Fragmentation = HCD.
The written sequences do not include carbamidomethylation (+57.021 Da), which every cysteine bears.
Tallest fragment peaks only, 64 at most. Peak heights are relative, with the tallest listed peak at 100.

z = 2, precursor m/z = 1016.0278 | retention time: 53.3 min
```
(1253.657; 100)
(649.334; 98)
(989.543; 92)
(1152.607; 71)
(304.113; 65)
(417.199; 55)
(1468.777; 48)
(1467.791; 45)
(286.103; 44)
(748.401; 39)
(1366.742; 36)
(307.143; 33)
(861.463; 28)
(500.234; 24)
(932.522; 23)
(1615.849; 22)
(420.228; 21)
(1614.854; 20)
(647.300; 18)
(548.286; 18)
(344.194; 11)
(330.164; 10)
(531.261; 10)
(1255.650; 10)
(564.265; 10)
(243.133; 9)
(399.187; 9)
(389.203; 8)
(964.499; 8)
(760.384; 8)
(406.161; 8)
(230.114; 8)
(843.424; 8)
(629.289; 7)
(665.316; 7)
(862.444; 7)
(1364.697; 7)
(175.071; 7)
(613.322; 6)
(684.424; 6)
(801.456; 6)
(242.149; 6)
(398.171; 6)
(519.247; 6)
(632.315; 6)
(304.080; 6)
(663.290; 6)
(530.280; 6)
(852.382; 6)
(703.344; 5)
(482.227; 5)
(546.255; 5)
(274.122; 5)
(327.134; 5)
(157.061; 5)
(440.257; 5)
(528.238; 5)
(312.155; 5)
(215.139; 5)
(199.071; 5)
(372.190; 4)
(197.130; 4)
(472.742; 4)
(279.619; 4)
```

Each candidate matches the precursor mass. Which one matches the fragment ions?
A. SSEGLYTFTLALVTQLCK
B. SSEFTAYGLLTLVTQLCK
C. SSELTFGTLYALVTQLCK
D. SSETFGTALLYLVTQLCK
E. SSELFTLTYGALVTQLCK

Answer: E
Number of matched b and y ions: 8 for A, 7 for B, 12 for C, 7 for D and 17 for E.

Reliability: 99%
Fragment matches: b2-H2O+ 157.061, b2+ 175.071, internal TL-H2O 197.130, internal TL 215.139, internal TQ 230.114, internal QL 242.149, internal EL 243.133, internal LC 274.122, b3-H2O+ 286.103, b3+ 304.113, y2+ 307.143, internal SEL-H2O 312.155, internal SEL 330.164, a4+ 389.203, b4-H2O+ 399.187, b4+ 417.199, y3+ 420.228, y4-NH3+ 531.261, b5-H2O+ 546.255, y4+ 548.286, b5+ 564.265, b6-H2O+ 647.300, y5+ 649.334, b6+ 665.316, y6+ 748.401, b7-H2O+ 760.384, y8+ 932.522, y9+ 989.543, y10+ 1152.607, y11+ 1253.657, y12+ 1366.742, y13+ 1467.791, y14+ 1614.854, y14+ isotope 1615.849